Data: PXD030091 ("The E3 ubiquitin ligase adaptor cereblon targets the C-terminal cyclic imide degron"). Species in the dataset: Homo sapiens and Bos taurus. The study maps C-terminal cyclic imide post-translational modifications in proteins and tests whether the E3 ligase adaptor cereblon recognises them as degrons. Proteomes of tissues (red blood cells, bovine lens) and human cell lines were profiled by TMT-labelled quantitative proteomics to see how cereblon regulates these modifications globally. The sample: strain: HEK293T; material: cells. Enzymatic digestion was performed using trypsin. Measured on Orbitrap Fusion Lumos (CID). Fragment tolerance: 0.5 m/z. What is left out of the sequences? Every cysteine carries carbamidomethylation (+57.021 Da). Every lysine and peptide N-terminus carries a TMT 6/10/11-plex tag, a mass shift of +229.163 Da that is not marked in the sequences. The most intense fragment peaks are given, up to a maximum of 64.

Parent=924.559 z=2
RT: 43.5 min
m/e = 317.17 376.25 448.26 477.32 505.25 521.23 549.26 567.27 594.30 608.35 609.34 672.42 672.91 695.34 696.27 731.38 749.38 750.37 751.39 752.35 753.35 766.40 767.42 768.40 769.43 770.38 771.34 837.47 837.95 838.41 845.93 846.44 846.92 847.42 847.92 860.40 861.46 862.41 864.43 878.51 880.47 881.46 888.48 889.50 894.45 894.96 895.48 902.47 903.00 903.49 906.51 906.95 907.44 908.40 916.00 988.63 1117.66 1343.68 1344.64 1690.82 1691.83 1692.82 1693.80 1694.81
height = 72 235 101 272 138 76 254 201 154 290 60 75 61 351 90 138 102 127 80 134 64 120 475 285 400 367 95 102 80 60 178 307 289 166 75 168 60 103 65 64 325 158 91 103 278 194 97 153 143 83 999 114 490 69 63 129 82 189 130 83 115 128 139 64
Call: SSTPEEVKKR (strong)
Mods: only the fixed ones
Theoretical neutral mass: 1847.1085 Da
Bonds covered: 6 of 9
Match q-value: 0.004
Neutral mass: 1847.103 Da
Order taken from the database: S2-T3, P4-E5
Marked peaks:
889.50	y3 +KKR
988.63	y4 +V
1117.66	y5 +E
1343.68	y7 +PE
672.42	y7++
766.40	y9++ +ST
317.17	b1 +S
505.25	b3 +ST
731.38	b5 +PE
860.40	b6 +E
837.47	b9++ +VKK
376.25	a2
477.32	a3
861.46	b6 iso1
1344.64	y7 iso1